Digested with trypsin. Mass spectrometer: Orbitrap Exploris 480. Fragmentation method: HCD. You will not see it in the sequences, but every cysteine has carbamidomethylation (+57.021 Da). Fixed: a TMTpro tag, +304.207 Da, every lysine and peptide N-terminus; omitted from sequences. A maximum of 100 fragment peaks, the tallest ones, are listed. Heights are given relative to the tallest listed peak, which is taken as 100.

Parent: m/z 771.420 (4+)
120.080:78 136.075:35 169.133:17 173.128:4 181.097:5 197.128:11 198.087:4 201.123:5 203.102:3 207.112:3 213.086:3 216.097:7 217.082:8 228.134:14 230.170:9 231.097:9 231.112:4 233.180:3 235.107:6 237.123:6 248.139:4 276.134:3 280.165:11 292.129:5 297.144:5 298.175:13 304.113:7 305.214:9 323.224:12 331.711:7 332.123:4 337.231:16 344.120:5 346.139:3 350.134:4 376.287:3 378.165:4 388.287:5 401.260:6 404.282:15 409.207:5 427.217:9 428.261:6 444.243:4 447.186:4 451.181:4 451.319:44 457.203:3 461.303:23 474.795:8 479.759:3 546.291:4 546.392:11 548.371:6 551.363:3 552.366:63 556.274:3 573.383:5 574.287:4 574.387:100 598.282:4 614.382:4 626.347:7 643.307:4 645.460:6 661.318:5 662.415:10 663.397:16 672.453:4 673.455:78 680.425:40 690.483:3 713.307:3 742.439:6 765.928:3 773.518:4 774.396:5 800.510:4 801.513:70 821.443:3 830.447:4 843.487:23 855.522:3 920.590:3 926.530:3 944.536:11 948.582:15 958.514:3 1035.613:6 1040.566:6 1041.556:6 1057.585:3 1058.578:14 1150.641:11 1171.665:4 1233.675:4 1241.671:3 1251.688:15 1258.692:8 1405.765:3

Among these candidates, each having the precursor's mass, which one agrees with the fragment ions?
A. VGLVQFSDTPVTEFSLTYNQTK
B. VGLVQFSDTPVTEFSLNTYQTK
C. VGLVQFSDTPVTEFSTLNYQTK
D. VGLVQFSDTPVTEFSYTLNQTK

B, that is, VGLVQFSDTPVTEFSLNTYQTK. How many b and y ions match? 16 for A, 18 for B, 16 for C and 15 for D.

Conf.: confident, 99%
Identified fragments: F immonium at 120.080 | Y immonium at 136.075 | internal PV-CO at 169.133 | internal VT-CO at 173.128 | internal PV at 197.128 | internal NT-H2O at 198.087 | internal VT at 201.123 | internal TE-CO at 203.102 | internal FS-CO at 207.112 | internal TE-H2O at 213.086 | internal NT at 216.097 | internal DT at 217.082 | internal VQ at 228.134 | internal TE at 231.097 | internal FS at 235.107 | internal QF-CO at 248.139 | internal QF at 276.134 | internal TPV-H2O at 280.165 | internal YQ at 292.129 | internal TPV at 298.175 | internal SDT at 304.113 | intact tag at 305.214 | y3-H2O++ at 331.711 | internal FSD-H2O at 332.123 | internal FSD at 350.134 | a1 at 376.287 | internal TEF at 378.165 | b1 at 404.282 | internal PVTE at 427.217 | internal FSDT at 451.181 | y1 at 451.319 | b2 at 461.303 | a3 at 546.392 | y2 at 552.366 | internal PVTEF at 574.287 | b3 at 574.387 | a4 at 645.460 | internal PVTEFS at 661.318 | y3-H2O at 662.415 | y3-NH3 at 663.397 | b4 at 673.455 | y3 at 680.425 | a5 at 773.518 | b5 at 801.513 | y4 at 843.487 | a6 at 920.590 | y5-H2O at 926.530 | y5 at 944.536 | b6 at 948.582 | b7 at 1035.613 | y6-H2O at 1040.566 | y6-NH3 at 1041.556 | y6 at 1058.578 | b8 at 1150.641 | y7 at 1171.665 | b9-H2O at 1233.675 | y8-NH3 at 1241.671 | b9 at 1251.688 | y8 at 1258.692 | y9 at 1405.765